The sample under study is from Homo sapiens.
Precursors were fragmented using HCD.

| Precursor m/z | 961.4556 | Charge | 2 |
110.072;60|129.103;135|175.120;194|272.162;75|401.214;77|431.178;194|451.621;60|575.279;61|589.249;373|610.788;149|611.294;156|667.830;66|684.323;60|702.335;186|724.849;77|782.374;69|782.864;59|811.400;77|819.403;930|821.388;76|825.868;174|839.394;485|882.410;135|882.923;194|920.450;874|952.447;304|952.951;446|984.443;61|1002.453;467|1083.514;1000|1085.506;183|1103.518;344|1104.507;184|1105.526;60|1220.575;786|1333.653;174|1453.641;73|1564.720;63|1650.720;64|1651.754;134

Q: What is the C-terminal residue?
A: Arginine, symbol R.

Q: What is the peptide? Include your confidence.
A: SALSDDIHYTPFSSPER
Match probability: 0.99

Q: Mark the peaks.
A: 175.120: y1, 401.214: y3, 575.279: y5, 819.403: y7, 920.450: y8, 1083.514: y9, 1220.575: y10, 610.788: y10++, 1333.653: y11, 724.849: y12++, 1650.720: y14, 825.868: y14++, 882.410: y15++, 272.162: b3, 589.249: b6, 702.335: b7, 839.394: b8, 1002.453: b9, 1103.518: b10, 684.323: b7-H2O, 821.388: b8-H2O, 984.443: b9-H2O, 1085.506: b10-H2O, 811.400: a8, 952.447: p-H2O++, 952.951: p-NH3++, 431.178: int. LSDD, 110.072: H immonium, 611.294: y10++ 13C

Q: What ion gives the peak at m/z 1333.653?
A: At m/z 1333.653: y11, corresponding to the last 11 residues (IHYTPFSSPER), charge 1+.

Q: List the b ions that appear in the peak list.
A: b3, b6, b7, b8, b9 and b10.